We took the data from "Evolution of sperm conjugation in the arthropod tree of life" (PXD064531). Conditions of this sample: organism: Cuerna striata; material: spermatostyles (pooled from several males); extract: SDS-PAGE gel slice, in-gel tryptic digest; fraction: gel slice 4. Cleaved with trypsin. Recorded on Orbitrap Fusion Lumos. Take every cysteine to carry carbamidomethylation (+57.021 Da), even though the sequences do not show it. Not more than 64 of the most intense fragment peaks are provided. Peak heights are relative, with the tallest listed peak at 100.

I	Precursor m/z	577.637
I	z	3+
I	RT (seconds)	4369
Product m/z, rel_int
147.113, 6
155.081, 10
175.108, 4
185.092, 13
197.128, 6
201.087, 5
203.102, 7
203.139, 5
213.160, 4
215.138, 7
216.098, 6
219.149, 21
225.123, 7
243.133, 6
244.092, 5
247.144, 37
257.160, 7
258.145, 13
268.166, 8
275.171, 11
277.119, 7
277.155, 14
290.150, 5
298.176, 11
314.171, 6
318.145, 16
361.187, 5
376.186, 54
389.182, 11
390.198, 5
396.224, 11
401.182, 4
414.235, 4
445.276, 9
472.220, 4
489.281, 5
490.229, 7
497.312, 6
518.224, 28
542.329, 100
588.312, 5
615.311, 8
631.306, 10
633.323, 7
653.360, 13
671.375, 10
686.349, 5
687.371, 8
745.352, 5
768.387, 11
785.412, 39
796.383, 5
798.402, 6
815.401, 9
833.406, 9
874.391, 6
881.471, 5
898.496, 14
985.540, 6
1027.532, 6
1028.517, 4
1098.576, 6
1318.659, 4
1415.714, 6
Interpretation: TTLPGYAEINEPGIQK
How sure: very high, 99%
Modified residues: none | Calculated monoisotopic mass: 1729.8887 Da | Bond coverage: 12 of 15 | Source protein: Uncharacterized protein (g.5341, A0A1B6EXA4) | Measured neutral mass: 1729.889 Da
Ions assigned: y_1 (147.113) | y_2 (275.171) | y_4 (445.276) | y_5 (542.329) | y_6 (671.375) | y_7 (785.412) | y_8 (898.496) | y_9 (1027.532) | y_10 (1098.576) | y_12 (1318.659) | y_13 (1415.714) | b_2 (203.102) | b_6 (633.323) | b_8 (833.406) | y_2-H2O (257.160) | y_2-NH3 (258.145) | y_6-H2O (653.360) | y_7-NH3 (768.387) | y_8-NH3 (881.471) | b_2-H2O (185.092) | b_3-H2O (298.176) | b_6-H2O (615.311) | b_7-H2O (686.349) | a_2 (175.108) | int(PG) (155.081) | int(TL-H2O) (197.128) | int(AE) (201.087) | int(TL) (215.138) | int(NE-CO) (216.098) | int(EI-H2O) (225.123) | int(EI) (243.133) | int(NE) (244.092) | int(LPG) (268.166) | int(AEI) (314.171) | int(PGY) (318.145) | int(PGYA) (389.182) | int(PGIQ) (396.224) | int(PGYAE) (518.224) | int(PGYAEI) (631.306)